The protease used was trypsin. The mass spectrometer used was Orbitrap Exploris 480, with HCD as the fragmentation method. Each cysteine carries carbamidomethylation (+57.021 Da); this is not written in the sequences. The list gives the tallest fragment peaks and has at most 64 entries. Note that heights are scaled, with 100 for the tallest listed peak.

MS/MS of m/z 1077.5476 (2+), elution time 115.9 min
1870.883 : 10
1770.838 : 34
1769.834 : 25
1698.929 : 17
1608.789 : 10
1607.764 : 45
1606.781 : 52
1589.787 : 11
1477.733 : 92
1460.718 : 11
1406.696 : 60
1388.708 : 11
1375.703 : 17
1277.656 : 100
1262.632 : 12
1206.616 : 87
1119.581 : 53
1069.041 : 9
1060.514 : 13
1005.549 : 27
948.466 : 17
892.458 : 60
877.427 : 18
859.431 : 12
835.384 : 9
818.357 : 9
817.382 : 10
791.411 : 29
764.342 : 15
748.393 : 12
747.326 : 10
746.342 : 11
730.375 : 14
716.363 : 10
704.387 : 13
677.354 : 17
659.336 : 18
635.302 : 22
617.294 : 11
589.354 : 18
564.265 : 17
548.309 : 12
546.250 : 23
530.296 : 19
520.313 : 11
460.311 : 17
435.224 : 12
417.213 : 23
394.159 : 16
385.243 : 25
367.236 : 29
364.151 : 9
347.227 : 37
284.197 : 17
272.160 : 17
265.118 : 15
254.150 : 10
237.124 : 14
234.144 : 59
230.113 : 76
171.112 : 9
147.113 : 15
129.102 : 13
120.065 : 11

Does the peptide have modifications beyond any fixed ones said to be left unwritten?
No.

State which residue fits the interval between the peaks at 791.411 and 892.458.
The gap is 101.047, which matches threonine (T), residue mass 101.048.

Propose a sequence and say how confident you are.
IGLTYEAEASNLTSDEIISK
Estimated confidence: 99%

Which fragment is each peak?
129.102 -> y1-H2O | 147.113 -> y1 | 171.112 -> b2 | 234.144 -> y2 | 237.124 -> internal TY-CO | 254.150 -> internal GLT-H2O | 265.118 -> internal TY | 272.160 -> internal GLT | 284.197 -> b3 | 347.227 -> y3 | 364.151 -> internal YEA | 367.236 -> b4-H2O | 385.243 -> b4 | 394.159 -> internal TYE | 435.224 -> internal GLTY | 460.311 -> y4 | 520.313 -> a5 | 530.296 -> b5-H2O | 548.309 -> b5 | 589.354 -> y5 | 659.336 -> b6-H2O | 677.354 -> b6 | 704.387 -> y6 | 730.375 -> b7-H2O | 748.393 -> b7 | 791.411 -> y7 | 877.427 -> b8 | 892.458 -> y8 | 948.466 -> b9 | 1005.549 -> y9 | 1069.041 -> parent-NH3^2+ | 1119.581 -> y10 | 1206.616 -> y11 | 1262.632 -> b12 | 1277.656 -> y12 | 1406.696 -> y13 | 1460.718 -> y14-NH3 | 1477.733 -> y14 | 1606.781 -> y15 | 1769.834 -> y16 | 1770.838 -> y16 13C | 1870.883 -> y17

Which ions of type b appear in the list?
b2, b3, b4, b5, b6, b7, b8, b9 and b12.